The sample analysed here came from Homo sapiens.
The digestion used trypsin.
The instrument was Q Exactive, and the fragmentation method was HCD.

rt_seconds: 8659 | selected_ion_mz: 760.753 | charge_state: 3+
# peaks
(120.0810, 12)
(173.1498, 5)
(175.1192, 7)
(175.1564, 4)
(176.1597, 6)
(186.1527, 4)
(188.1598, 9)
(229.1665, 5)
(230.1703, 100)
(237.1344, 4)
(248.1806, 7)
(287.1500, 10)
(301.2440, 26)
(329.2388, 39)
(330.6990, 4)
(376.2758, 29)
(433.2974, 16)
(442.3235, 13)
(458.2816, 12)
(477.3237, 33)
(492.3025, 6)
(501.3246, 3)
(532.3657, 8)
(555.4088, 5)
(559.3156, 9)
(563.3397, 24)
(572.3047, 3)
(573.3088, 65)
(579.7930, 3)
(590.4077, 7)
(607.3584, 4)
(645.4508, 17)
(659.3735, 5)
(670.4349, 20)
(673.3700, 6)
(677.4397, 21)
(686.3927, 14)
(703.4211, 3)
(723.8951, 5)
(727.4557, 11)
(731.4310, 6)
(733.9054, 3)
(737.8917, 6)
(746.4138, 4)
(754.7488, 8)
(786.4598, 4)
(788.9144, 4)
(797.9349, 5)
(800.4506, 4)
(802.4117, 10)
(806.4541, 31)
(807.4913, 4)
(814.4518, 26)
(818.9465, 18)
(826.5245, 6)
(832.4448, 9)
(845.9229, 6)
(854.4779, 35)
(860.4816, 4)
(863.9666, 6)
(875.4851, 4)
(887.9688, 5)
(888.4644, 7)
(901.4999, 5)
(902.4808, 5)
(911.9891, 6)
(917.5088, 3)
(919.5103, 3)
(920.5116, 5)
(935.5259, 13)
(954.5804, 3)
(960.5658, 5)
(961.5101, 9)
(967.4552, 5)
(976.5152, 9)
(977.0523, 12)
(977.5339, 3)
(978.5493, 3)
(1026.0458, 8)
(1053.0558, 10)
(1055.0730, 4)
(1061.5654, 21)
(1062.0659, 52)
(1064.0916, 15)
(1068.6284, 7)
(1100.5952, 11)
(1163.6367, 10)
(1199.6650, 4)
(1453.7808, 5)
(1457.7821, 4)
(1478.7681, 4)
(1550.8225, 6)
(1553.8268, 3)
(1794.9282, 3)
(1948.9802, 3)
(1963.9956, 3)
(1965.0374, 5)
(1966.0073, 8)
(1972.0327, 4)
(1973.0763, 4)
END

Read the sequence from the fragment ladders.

The precursor's neutral mass is 2279.237 Da, given m/z 760.753 and charge 3+.

y ions, from the C-terminus, starting at water plus a proton (19.018):
y1 376.2758: +357.2580 = K(+229.16)
y2 477.3237: +101.0479 = T
y3 590.4077: +113.0840 = L/I
y4 677.4397: +87.0320 = S
y6 935.5259: +258.0862 = tentatively E + E
y8 1163.6367: +228.1108 = perhaps D + L/I, or E + V, or M + P (order unknown)
From the last y ion to the intact peptide (MH+): 1116.61 = a stretch that the mass alone does not identify

b series read N-terminus first; origin at a proton (1.007):
b1 329.2388: +328.2315 = V with the terminal +229.16
b2 458.2816: +129.0428 = E
b3 573.3088: +115.0272 = D
b4 686.3927: +113.0839 = L/I
b5 814.4518: +128.0591 = Q

Between the cleavages of b 814.4518 and y 1163.6367, by the precursor mass: 303.16 = perhaps F + R (order unknown)

Result: (+229.16)-VEDLQ(303.16 Da)(228.1108 Da)(258.0862 Da)SLTK(+229.16), incomplete where a mass is shown. Any L could be I.

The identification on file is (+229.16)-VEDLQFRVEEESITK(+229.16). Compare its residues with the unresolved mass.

303.16: FR, 303.170 by calculation
228.1108: VE, 228.111 by calculation
258.0862: EE, 258.085 by calculation
Total: 2279.241 Da calculated, 2279.237 Da from the precursor.

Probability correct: 99%
Matched peaks:
376.2758  y1
477.3237  y2
590.4077  y3
677.4397  y4
935.5259  y6
1163.6367  y8
733.9054  y10(2+)
797.9349  y11(2+)
854.4779  y12(2+)
911.9891  y13(2+)
976.5152  y14(2+)
329.2388  b1
458.2816  b2
573.3088  b3
686.3927  b4
814.4518  b5
559.3156  b7(2+)
673.3700  b9(2+)
737.8917  b10(2+)
802.4117  b11(2+)
845.9229  b12(2+)
917.5088  y6-H2O
1100.5952  b7-NH3
1199.6650  b8-NH3
301.2440  a1
786.4598  a5
754.7488  precursor-H2O(3+)
120.0810  immonium F
230.1703  tag ion
Another precursor seems to contribute: (+229.16)-VLLDGVQNPRAEDLVGK(+229.16), 3+, precursor 761.12. Ions: y2 433.2974, b2 442.3235, y3 532.3657, b3 555.4088, y4 645.4508, b4 670.4349, b5 727.4557, b6 826.5245, b7 954.5804, b8 1068.6284